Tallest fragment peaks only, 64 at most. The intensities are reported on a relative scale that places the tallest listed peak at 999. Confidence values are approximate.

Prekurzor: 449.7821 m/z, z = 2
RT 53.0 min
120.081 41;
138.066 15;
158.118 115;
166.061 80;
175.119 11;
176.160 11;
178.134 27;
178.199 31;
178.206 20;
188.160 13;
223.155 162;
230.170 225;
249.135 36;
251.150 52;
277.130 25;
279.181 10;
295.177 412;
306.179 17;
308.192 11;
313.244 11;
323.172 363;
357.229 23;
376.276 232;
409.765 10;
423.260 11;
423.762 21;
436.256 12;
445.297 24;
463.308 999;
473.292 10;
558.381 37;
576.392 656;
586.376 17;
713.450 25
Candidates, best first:
1. APGPLSK(+229.16), likely
Measured neutral mass: 897.550 Da
Assignments: y1 = 376.276; y2 = 463.308; y3 = 576.392; b4 = 323.172; b5 = 436.256; y2-H2O = 445.297; y3-H2O = 558.381; a4 = 295.177; cleaved tag = 230.170

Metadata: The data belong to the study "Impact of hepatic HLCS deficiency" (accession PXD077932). The sample was sourced from Mus musculus. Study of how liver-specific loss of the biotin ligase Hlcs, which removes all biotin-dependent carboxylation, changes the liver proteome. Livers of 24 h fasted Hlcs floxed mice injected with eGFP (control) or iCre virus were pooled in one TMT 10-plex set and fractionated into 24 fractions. Sample details: run type: fraction series; material: liver; genotype: Hlcs floxed; time: 24 h fasted; tmt mix: eGFP-injected control and iCre-injected Hlcs liver knockout; fraction: 6. Digestion enzyme: trypsin. Run on Orbitrap Fusion Lumos, fragmented with HCD.